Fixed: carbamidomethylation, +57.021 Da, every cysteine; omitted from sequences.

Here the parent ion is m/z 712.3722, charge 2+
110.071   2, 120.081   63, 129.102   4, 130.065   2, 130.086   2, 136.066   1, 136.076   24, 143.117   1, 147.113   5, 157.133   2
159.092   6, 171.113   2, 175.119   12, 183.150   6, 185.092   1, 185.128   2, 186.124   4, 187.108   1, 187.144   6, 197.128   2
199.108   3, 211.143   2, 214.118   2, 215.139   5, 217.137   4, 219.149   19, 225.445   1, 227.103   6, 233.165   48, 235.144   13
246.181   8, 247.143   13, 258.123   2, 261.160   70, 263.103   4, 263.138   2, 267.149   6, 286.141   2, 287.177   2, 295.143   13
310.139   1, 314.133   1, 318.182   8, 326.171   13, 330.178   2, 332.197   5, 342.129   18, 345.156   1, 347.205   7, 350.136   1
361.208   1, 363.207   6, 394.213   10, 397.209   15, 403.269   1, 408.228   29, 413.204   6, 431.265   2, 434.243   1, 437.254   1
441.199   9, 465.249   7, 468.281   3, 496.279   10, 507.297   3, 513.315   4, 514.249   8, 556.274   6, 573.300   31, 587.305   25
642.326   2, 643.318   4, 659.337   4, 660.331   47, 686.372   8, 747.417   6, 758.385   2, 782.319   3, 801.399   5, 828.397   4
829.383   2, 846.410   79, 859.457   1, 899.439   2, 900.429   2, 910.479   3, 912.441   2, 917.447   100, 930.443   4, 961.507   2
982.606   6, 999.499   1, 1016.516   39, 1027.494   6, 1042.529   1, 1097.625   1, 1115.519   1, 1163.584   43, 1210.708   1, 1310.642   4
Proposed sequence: IFFVAWSPETAR (prob. 99%)
Mods: none | Formula: C69H98N16O17 | Precursor mass error: +0.2 ppm | Protein match: ADF-H domain-containing protein (LOC101251338, A0A3Q7ICI7) | Residues: 85-96 | Taxon: Solanum lycopersicum | Observed mass: 1422.730 Da
Fragment assignments:
| m/z | ion |
|---|---|
| 120.081 | immonium F |
| 143.117 | internal VA-CO |
| 159.092 | immonium W |
| 171.113 | internal VA |
| 175.119 | y1 |
| 185.092 | internal SP |
| 199.108 | internal PE-CO |
| 219.149 | internal FV-CO |
| 227.103 | internal PE |
| 233.165 | a2 |
| 247.143 | internal FV |
| 258.123 | internal AW |
| 261.160 | b2 |
| 267.149 | internal FF-CO |
| 295.143 | internal FF |
| 314.133 | internal SPE |
| 318.182 | internal FVA |
| 330.178 | y3-NH3 |
| 345.156 | internal AWS |
| 347.205 | y3 |
| 394.213 | internal FFV |
| 408.228 | b3 |
| 465.249 | internal FFVA |
| 507.297 | b4 |
| 556.274 | y5-NH3 |
| 573.300 | y5 |
| 642.326 | y6-H2O |
| 660.331 | y6 |
| 828.397 | y7-H2O |
| 829.383 | y7-NH3 |
| 846.410 | y7 |
| 899.439 | y8-H2O |
| 900.429 | y8-NH3 |
| 917.447 | y8 |
| 999.499 | y9-NH3 |
| 1016.516 | y9 |
| 1163.584 | y10 |
| 1310.642 | y11 |

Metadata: The sample analysed here came from Solanum lycopersicum. Proteomes of tomato Micro-Tom wild type and gh3 mutant stamens are compared. Stamens from 10 mm buds were sampled under normal conditions and after 5 days of heat stress. The design tests genotype and heat effects. Experimental condition: strain: Micro-Tom; material: stamens from 10 mm floral buds. The proteins were cleaved with trypsin. Acquisition instrument: Q Exactive.